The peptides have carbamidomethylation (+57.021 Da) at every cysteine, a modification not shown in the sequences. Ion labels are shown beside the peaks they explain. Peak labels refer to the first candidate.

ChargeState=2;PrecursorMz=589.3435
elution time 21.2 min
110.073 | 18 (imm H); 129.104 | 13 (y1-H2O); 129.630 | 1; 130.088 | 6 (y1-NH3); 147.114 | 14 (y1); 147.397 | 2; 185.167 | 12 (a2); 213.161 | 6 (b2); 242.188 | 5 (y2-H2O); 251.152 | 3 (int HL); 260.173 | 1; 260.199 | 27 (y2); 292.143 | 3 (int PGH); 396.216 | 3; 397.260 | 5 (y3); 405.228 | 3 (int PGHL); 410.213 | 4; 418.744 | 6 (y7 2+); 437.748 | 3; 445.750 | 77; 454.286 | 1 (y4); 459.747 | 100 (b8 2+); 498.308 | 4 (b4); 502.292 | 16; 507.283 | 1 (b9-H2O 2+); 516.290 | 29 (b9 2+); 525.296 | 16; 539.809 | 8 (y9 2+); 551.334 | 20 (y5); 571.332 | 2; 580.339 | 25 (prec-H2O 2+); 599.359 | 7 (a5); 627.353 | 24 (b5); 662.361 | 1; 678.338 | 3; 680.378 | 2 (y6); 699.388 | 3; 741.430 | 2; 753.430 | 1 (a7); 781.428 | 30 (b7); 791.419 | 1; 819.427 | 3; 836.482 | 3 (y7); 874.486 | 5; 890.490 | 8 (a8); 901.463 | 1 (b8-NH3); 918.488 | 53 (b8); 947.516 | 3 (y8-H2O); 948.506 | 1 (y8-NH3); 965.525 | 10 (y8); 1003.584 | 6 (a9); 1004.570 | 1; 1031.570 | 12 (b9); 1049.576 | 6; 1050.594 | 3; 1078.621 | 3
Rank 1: VLEREPGHLK
Certainty: 99%
Runners-up: -
PTMs: none | Taxon: Homo sapiens

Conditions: Sample: Homo sapiens. Cleaved with trypsin. Ions fragmented via HCD.